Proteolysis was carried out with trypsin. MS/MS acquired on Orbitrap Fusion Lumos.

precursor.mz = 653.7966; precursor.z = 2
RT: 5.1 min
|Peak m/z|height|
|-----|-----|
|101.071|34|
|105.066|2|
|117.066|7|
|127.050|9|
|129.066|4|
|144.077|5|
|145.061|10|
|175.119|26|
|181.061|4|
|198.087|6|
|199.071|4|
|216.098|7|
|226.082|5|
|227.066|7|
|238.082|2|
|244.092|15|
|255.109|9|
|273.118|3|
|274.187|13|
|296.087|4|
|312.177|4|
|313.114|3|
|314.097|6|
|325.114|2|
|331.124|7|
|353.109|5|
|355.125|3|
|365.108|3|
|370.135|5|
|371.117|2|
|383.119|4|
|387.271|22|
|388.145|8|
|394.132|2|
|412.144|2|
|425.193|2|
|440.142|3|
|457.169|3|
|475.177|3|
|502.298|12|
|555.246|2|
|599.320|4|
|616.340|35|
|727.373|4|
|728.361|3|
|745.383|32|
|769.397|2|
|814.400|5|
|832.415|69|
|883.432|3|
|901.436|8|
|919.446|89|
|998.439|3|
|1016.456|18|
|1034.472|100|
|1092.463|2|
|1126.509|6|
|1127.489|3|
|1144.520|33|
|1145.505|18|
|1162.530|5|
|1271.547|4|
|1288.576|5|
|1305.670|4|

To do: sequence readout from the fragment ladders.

The neutral mass is 1305.579 Da for the 2+ precursor at m/z 653.7966.

Series: y; read from: C-terminus; start: water plus a proton (19.018):
y1 175.119: +156.101 = R
y2 274.187: +99.068 = V
y3 387.271: +113.084 = L/I
y4 502.298: +115.027 = D
y5 616.340: +114.042 = N
y6 745.383: +129.043 = E
y7 832.415: +87.032 = S
y8 919.446: +87.031 = S
y9 1034.472: +115.026 = D
y10 1162.530: +128.058 = Q
From the final y ion to the whole peptide (MH+): 144.06 = a mass that would fit G + S

The b ladder begins at 1.007 (a proton) and is read from the N-terminus:
b2 145.061: +144.054 = a mass that would fit G + S
b3 273.118: +128.057 = Q
b4 388.145: +115.027 = D
b5 475.177: +87.032 = S

That gives [144.054]QDSSENDLVR; these steps do not settle the rest. Each L may be isoleucine.

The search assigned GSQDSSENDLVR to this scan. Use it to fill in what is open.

GS weighs 144.053, for the gap of 144.054.
The peptide's calculated mass is 1305.580 Da.

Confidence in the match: 99%
Assigned peaks:
1034.472 → y9
919.446 → y8
832.415 → y7
616.340 → y5
101.071 → imm Q
1144.520 → y10-H2O
745.383 → y6
175.119 → y1
387.271 → y3
1016.456 → y9-H2O
1145.505 → y10-NH3
244.092 → int QD
274.187 → y2
502.298 → y4
145.061 → b2
127.050 → b2-H2O
255.109 → b3-H2O
901.436 → y8-H2O
388.145 → b4
331.124 → int SQD
117.066 → a2
216.098 → int SQ
198.087 → int SQ-H2O
1162.530 → y10
370.135 → b4-H2O
814.400 → y7-H2O
727.373 → y6-H2O
599.320 → y5-NH3
728.361 → y6-NH3
313.114 → int SQD-H2O
273.118 → b3
475.177 → b5
457.169 → b5-H2O
371.117 → b4-NH3